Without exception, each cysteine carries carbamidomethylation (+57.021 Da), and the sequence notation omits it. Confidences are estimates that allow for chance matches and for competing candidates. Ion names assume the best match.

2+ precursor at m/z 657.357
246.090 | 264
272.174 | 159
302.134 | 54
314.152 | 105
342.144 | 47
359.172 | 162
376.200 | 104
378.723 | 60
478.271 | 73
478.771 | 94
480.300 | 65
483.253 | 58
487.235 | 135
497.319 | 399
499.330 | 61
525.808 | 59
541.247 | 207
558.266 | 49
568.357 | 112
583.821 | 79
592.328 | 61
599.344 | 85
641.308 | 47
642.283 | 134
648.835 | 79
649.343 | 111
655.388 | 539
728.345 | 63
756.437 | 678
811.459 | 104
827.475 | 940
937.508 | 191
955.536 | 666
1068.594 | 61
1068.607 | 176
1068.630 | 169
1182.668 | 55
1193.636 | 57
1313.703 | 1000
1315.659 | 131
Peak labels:
* 246.090 = b2
* 272.174 = y2
* 342.144 = b3-NH3
* 359.172 = b3
* 378.723 = y7++
* 478.271 = y9++
* 480.300 = y4-NH3
* 487.235 = b4
* 497.319 = y4
* 525.808 = y10-H2O++
* 541.247 = b5-NH3
* 558.266 = b5
* 568.357 = y5
* 641.308 = b6-H2O
* 642.283 = b6-NH3
* 648.835 = precursor-NH3++
* 649.343 = precursor-NH3++ isotope
* 655.388 = y6
* 728.345 = b7-H2O
* 756.437 = y7
* 827.475 = y8
* 937.508 = y9-H2O
* 955.536 = y9
* 1068.607 = y10
* 1182.668 = y11
* 1313.703 = precursor
Likeliest peptide: MNIQATSAPKPR
Est. probability: 99%
Alternative assignments: none in contention
PTMs: none
Elemental formula: C55H96N18O17S
Calculated mass: 1312.6922 Da
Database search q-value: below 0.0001
Precursor neutral mass: 1312.699 Da

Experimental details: The sample was obtained from Brucella abortus. Conditions of this sample: material: cell lysate; extract: Strep-tag affinity pull-down of MpcA (MagStrep XT beads). Digestion of the proteins employed trypsin. The spectra were recorded on timsTOF Pro.